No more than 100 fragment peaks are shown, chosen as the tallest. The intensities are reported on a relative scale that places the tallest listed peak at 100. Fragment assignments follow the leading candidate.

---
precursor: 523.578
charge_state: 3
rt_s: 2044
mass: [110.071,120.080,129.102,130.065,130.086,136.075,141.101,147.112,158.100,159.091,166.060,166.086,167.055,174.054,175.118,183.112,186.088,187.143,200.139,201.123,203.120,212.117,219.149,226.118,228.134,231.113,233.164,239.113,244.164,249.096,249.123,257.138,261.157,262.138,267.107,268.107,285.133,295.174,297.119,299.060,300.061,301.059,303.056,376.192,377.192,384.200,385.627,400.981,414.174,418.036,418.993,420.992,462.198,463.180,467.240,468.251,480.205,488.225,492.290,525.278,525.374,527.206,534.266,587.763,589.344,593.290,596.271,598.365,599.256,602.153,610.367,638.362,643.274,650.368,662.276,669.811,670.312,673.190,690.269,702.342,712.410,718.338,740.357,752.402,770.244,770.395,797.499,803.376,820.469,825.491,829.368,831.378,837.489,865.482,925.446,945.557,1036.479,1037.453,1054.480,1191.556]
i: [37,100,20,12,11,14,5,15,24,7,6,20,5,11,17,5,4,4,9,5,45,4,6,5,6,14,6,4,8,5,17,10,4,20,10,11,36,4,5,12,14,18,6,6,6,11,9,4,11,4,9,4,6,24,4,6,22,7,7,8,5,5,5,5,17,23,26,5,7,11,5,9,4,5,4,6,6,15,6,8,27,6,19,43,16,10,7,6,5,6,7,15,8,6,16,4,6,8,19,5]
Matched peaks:
147.112 → y1
262.138 → y2
480.205 → y3
593.290 → y4
740.357 → y5
925.446 → y7
1054.480 → y8
1191.556 → y9
596.271 → y9^2
669.811 → y10^2
231.113 → b2
829.368 → b7
129.102 → y1-H2O
130.086 → y1-NH3
462.198 → y3-H2O
463.180 → y3-NH3
1036.479 → y8-H2O
1037.453 → y8-NH3
587.763 → y9-NH3^2
249.123 → b4-H2O^2
203.120 → a2
384.200 → VFH internal
414.174 → FHE internal
110.071 → immonium H
120.080 → immonium F
159.091 → immonium W
670.312 → y10^2 M+1
Candidate: MVFHEGQFLW(+31.99)DK 90%
PTMs: dioxidation on W10
Molecular formula: C73H101N17O20S
Monoisotopic mass: 1567.7129 Da
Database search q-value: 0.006
Protein: Larval serum protein 1 alpha chain (Lsp1alpha, P11995)
Position in protein: 572-583
Species: Drosophila melanogaster
Order taken from the database: M1-V2, G6-Q7

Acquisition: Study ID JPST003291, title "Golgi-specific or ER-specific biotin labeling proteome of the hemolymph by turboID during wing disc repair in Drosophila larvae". The origin of the sample is Drosophila melanogaster. Digestion of the proteins employed trypsin. MS/MS on Q Exactive, fragmentation by HCD.